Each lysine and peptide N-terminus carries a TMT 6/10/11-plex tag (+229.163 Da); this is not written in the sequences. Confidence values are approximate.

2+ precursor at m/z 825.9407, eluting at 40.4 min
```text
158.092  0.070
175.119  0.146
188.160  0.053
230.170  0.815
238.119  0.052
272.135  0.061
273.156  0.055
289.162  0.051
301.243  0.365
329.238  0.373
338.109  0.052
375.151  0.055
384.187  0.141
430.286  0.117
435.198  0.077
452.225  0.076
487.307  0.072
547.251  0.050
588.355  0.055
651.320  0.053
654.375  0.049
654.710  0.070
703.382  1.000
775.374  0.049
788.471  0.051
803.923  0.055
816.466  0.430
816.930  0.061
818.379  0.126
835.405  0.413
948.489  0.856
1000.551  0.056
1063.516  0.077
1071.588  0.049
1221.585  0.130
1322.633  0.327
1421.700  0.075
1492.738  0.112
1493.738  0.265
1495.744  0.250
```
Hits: {"VTGTDIPSAQYGGR": 0.90}
Mass error: +5.6 ppm
Explained intensity: 84%
Bond coverage: 11 of 13
Source protein: Isocitrate dehydrogenase (NAD(+)) 3 non-catalytic subunit gamma, isoform A (Idh3g, Q8MT18)
Location: 44-57
Species: Drosophila melanogaster
Peak annotations: y(1)-17 158.09 | y(1) 175.12 | tag ion 230.17 | y(3)-17 272.14 | y(3) 289.16 | a(1) 301.24 | b(1) 329.24 | internal TGTD 375.15 | internal PSAQ 384.19 | b(2) 430.29 | y(4)-17 435.20 | y(4) 452.23 | b(3) 487.31 | internal PSAQY 547.25 | b(4) 588.36 | y(6) 651.32 | b(5) 703.38 | a(6) 788.47 | b(6) 816.47 | precursor-18^2+ 816.93 | y(8)-17 818.38 | y(8) 835.41 | y(9) 948.49 | b(8) 1000.55 | y(10) 1063.52 | b(9) 1071.59 | y(12) 1221.59 | y(13) 1322.63

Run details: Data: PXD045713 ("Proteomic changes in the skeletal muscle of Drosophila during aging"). Derived from Drosophila melanogaster. Recorded for this sample: run type: fraction series; strain: w1118; material: thorax (skeletal muscle), male; mixed conditions: age 1 week and 8 weeks; fraction: 14. Cleaved with trypsin. Tandem mass spectra were obtained on Orbitrap Fusion by means of HCD fragmentation.